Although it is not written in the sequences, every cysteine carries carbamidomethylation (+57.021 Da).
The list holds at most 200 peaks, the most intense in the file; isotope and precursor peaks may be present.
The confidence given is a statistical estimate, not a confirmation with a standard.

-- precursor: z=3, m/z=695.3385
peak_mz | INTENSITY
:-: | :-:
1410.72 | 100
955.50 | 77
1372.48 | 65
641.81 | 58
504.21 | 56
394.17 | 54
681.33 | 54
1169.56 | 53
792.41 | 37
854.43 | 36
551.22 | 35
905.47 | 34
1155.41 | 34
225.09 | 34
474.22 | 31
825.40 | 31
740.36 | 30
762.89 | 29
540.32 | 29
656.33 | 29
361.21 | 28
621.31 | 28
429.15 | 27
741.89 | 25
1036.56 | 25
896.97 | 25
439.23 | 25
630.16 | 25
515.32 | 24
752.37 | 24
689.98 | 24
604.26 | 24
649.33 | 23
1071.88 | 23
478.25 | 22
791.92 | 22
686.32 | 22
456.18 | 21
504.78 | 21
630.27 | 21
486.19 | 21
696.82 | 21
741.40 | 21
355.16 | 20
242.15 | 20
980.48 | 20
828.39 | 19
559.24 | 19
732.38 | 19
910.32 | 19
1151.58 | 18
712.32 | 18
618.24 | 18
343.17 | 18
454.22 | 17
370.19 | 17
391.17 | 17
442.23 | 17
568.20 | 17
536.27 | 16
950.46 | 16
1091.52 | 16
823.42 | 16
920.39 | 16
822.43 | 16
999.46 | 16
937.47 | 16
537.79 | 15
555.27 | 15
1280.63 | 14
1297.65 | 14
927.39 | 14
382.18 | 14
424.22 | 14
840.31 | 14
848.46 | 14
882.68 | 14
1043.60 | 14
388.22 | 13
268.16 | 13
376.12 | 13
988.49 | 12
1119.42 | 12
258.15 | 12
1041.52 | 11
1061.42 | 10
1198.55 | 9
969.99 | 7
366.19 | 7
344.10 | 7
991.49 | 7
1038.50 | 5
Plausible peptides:
1. GGCNITAIQDVTGAHIDVDK (90%)
Modifications: only the fixed ones
Chemical formula: C86H142N26O32S
Error: -3.2 ppm
Matched intensity: 27%
Bonds covered: 10 of 19
Source protein: Ankyrin repeat and KH domain-containing protein 1 (ANKHD1, Q8IWZ3)
Residues: 1714-1733
Observed mass: 2082.994 Da
Stretches of unproven order: G1-C3, D10-V11, G13-D17, V18-K20
Annotated peaks: y13 = 1410.72 | y9 = 955.50 | y11 = 1169.56 | y8 = 854.43 | y17++ = 905.47 | y3 = 361.21 | y10-H2O = 1036.56 | y17-NH3++ = 896.97 | y12++ = 649.33 | y9++ = 478.25 | y15++ = 791.92 | y14++ = 741.40 | y14-H2O++ = 732.38 | y11-H2O = 1151.58 | y9-H2O = 937.47 | y12-NH3 = 1280.63 | y12 = 1297.65 | y16++ = 848.46 | int(VTG) = 258.15

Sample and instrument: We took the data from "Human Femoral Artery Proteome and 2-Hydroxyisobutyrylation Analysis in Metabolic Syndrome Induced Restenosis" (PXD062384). Sample origin: Homo sapiens. Proteins were proteolysed with trypsin. Instrument used: timsTOF Pro. The peak lists were processed by MaxQuant, which moves fragments of known charge to their 1+ m/z.